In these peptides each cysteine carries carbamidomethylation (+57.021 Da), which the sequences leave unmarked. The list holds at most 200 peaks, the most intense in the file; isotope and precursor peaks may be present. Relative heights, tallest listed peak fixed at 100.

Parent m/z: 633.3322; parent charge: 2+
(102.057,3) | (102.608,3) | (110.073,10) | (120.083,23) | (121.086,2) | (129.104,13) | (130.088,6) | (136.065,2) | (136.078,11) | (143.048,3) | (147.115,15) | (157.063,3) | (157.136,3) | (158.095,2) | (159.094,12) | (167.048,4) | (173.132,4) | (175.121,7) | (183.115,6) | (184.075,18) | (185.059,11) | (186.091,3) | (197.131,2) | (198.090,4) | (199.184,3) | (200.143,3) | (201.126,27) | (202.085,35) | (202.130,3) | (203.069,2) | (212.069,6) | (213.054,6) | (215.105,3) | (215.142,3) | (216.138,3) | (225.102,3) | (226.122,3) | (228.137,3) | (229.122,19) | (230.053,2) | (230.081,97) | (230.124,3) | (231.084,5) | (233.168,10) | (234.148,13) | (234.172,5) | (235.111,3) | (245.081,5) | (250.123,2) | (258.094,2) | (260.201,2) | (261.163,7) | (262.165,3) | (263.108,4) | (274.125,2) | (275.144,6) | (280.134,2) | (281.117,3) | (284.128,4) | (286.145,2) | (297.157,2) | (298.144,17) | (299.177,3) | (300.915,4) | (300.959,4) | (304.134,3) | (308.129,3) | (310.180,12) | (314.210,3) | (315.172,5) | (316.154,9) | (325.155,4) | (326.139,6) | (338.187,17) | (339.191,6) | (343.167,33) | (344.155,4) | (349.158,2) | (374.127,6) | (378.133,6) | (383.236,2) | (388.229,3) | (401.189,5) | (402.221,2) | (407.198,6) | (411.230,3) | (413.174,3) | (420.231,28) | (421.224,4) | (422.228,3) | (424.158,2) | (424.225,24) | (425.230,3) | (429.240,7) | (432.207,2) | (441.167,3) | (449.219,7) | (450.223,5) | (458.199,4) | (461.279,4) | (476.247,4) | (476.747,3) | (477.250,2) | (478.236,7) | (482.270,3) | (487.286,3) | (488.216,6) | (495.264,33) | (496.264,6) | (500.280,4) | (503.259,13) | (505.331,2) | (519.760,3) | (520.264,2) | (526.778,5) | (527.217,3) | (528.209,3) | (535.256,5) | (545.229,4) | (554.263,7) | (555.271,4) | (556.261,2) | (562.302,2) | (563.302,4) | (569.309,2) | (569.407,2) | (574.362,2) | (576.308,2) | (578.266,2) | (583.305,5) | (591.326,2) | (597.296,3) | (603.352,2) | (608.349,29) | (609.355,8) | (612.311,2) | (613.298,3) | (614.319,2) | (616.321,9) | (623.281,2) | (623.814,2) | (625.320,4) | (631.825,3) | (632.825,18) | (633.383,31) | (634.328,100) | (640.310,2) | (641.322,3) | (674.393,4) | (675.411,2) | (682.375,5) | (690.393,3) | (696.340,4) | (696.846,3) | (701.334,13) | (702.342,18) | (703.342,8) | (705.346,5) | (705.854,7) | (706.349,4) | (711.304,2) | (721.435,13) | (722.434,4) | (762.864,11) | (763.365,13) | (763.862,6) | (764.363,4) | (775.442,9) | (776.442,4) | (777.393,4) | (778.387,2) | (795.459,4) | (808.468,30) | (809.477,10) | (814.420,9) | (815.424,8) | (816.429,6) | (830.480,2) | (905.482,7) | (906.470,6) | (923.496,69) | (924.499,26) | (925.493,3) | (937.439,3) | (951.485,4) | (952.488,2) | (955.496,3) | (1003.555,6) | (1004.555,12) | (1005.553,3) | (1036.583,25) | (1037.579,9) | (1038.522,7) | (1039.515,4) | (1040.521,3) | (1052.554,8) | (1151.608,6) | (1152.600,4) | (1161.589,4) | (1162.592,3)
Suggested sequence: NDIDSLLANYK, 0.99
Mods: none
Error: +15.7 ppm
Bond coverage: 10 of 10
Residues the ladder does not order: none
Marked peaks: 147.115 [y1 +K]; 310.180 [y2 +Y]; 424.225 [y3 +N]; 495.264 [y4 +A]; 608.349 [y5 +L]; 721.435 [y6 +L]; 808.468 [y7 +S]; 923.496 [y8 +D]; 1036.583 [y9 +I]; 1151.608 [y10 +D]; 576.308 [y10^2]; 230.081 [b2 +ND]; 343.167 [b3 +I]; 458.199 [b4 +D]; 545.229 [b5 +S]; 129.104 [y1-H2O]; 130.088 [y1-NH3]; 407.198 [y3-NH3]; 477.250 [y4-H2O]; 478.236 [y4-NH3]; 591.326 [y5-NH3]; 905.482 [y8-H2O]; 906.470 [y8-NH3]; 212.069 [b2-H2O]; 213.054 [b2-NH3]; 325.155 [b3-H2O]; 326.139 [b3-NH3]; 441.167 [b4-NH3]; 527.217 [b5-H2O]; 640.310 [b6-H2O]; 202.085 [a2]; 315.172 [a3]; 158.095 [internal-AN-CO]; 173.132 [internal-SL-CO]; 183.115 [internal-SL-H2O]; 185.059 [internal-DS-H2O]; 186.091 [internal-AN]; 201.126 [internal-SL]; 203.069 [internal-DS]; 229.122 [internal-DI]; 298.144 [internal-IDS-H2O]; 299.177 [internal-LAN]; 314.210 [internal-SLL]; 316.154 [internal-IDS]; 349.158 [internal-ANY]; 429.240 [internal-IDSL]; 136.078 [imm. Y]; 202.130 [internal-SL iso1]; 230.124 [internal-DI iso1]; 231.084 [b2 iso1]; 425.230 [y3 iso1]; 496.264 [y4 iso1]; 609.355 [y5 iso1]; 722.434 [y6 iso1]; 809.477 [y7 iso1]; 924.499 [y8 iso1]; 1037.579 [y9 iso1]
Likely interfering peptide: QSPCLVFFNR (2+, m/z 634.33): 175.121 [y1]; 583.305 [y4]; 682.375 [y5]; 795.459 [y6]; 955.496 [y7]; 1052.554 [y8]

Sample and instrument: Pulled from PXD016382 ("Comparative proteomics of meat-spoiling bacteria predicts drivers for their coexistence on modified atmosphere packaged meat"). Sample conditions: material: bacterial cells; medium: meat simulation medium; time: exponential growth phase. The protease used was trypsin. The spectra come from Q Exactive HF-X, and fragmentation was by HCD.